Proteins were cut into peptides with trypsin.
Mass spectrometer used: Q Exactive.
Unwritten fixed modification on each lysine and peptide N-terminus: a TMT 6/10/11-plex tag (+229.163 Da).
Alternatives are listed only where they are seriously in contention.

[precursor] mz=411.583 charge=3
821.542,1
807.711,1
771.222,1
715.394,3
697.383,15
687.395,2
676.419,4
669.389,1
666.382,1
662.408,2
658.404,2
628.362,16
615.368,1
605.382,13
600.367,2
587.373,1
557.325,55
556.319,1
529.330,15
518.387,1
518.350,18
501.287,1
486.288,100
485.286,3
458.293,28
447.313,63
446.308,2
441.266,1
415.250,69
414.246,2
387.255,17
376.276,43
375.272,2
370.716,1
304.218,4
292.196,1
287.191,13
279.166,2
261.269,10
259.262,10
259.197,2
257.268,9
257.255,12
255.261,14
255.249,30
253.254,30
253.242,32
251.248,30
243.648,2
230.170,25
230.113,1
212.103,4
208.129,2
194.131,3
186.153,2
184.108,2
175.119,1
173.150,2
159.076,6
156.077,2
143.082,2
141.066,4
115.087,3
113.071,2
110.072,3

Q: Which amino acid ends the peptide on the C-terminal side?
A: Lysine (K)

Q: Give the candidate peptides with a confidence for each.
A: GQAAASAAK
Reliability: secure, 99%

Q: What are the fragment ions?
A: AA-CO internal (115.09) | AS-H2O internal (141.07) | AA internal (143.08) | AS internal (159.08) | AAS-H2O internal (212.10) | AAS internal (230.11) | tag ion (230.17) | a(1) (259.20) | b(1) (287.19) | y(1) (376.28) | a(2) (387.26) | b(2) (415.25) | y(2) (447.31) | a(3) (458.29) | b(3) (486.29) | y(3) (518.35) | a(4) (529.33) | b(4) (557.33) | y(4)-H2O (587.37) | a(5) (600.37) | y(4) (605.38) | b(5) (628.36) | y(5)-H2O (658.40) | y(5) (676.42) | a(6) (687.40) | b(6)-H2O (697.38) | b(6) (715.39)

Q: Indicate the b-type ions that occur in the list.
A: b1, b2, b3, b4, b5 and b6.

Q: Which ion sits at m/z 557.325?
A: The ion at m/z 557.325 is b(4), corresponding to the first 4 residues (GQAA), charge 1+.

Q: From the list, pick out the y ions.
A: y1, y2, y3, y4 and y5.